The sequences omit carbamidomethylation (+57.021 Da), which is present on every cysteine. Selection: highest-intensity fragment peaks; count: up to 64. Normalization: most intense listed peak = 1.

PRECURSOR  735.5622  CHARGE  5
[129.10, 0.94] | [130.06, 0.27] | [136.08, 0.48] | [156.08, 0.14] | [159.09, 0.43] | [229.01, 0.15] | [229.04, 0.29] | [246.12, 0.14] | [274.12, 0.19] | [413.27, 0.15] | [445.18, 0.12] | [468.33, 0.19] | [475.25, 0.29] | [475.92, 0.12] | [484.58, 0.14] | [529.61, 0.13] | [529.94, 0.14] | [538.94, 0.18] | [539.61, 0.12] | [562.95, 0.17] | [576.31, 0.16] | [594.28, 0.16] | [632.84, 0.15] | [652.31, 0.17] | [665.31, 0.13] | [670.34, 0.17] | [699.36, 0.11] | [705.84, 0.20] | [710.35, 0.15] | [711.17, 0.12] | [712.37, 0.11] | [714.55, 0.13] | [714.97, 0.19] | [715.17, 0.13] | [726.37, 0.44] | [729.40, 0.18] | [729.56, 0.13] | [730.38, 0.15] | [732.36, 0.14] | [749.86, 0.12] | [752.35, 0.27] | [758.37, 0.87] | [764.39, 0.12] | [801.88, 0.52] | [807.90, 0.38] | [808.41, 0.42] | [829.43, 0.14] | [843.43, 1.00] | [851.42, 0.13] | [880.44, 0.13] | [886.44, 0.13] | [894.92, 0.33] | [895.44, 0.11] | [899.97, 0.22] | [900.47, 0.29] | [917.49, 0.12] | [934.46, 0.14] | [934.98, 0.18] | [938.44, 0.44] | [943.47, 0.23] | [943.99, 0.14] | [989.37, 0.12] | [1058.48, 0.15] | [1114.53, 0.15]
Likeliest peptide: KVCALGGSKAHDGGIYAISWSPDSTHLLSASGDKTS (highly likely, 90%)
Formula: C158H249N45O54S | Bond coverage: 10 of 35 | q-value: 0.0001 | Protein: WD repeat-containing protein 1 (WDR1, O75083) | Observed mass: 3672.775 Da | Residues the ladder does not order: K1-I15, P22-L28, S31-S36
Assignments: 136.08 immonium Y | 159.09 immonium W | 246.12 SW-CO internal | 274.12 SW internal | 484.58 b15+++ | 538.94 b16+++ | 594.28 y6 | 665.31 y7 | 726.37 b15++ | 749.86 y15-NH3++ | 752.35 y8 | 758.37 y15++ | 801.88 y16++ | 807.90 b16++ | 808.41 b16++ iso1 | 843.43 b17++ | 894.92 y17++ | 899.97 b18++ | 900.47 b18++ iso1 | 934.98 b19-NH3++ | 938.44 y18++ | 943.47 b19++

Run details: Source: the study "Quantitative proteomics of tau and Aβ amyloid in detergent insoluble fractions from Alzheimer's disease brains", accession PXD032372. Source species: Homo sapiens. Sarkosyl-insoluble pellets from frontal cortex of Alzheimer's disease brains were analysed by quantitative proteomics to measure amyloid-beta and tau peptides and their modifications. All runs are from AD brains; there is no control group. The sample: material: frontal cortex; clinical group: Alzheimer's disease. Proteolysis: Lys-N. Spectra were acquired by HCD fragmentation; the instrument was Orbitrap Eclipse.